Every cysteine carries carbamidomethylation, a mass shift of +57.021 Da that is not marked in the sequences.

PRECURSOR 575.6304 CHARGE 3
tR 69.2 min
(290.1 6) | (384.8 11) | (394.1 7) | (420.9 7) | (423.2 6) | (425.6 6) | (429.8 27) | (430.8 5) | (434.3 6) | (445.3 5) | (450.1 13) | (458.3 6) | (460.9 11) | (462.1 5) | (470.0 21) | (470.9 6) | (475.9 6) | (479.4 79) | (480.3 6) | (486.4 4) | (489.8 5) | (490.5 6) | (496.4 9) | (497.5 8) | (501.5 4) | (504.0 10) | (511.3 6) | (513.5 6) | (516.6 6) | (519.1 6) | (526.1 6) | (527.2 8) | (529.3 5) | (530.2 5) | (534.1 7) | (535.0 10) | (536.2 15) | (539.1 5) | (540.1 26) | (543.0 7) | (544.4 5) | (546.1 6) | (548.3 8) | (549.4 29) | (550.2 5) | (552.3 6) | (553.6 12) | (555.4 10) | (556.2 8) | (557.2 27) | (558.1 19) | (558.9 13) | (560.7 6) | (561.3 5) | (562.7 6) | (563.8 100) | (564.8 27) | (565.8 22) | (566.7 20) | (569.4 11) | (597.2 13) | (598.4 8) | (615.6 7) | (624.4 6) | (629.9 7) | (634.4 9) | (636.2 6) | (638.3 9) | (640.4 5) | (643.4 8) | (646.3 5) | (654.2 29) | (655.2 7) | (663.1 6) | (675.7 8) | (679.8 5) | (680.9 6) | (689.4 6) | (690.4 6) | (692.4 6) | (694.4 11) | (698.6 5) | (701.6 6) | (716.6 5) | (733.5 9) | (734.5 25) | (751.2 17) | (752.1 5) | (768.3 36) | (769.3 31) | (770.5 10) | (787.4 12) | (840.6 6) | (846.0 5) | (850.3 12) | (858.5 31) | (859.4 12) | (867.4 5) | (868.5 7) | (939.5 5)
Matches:
#1 QIVVIYAAVNGFCDR, probability 99%
Explained intensity: 27% | Cleavages seen: 7 of 14 | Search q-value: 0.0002 | Neutral mass: 1723.869 Da
Ions assigned: [(290.1, "y2"), (384.8, "y6++"), (423.2, "b4-NH3"), (429.8, "b8++"), (450.1, "y3"), (479.4, "b9++"), (597.2, "y4"), (634.4, "y11-H2O++"), (636.2, "y5-H2O"), (638.3, "b12++"), (654.2, "y5"), (655.2, "y5 isotope"), (733.5, "y13-H2O++"), (768.3, "y6"), (787.4, "b7"), (858.5, "b8"), (859.4, "b8 isotope"), (867.4, "y7")]

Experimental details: Digest: trypsin. Fragmentation was done with CID. The fragment scans are low resolution (about ±0.5 m/z).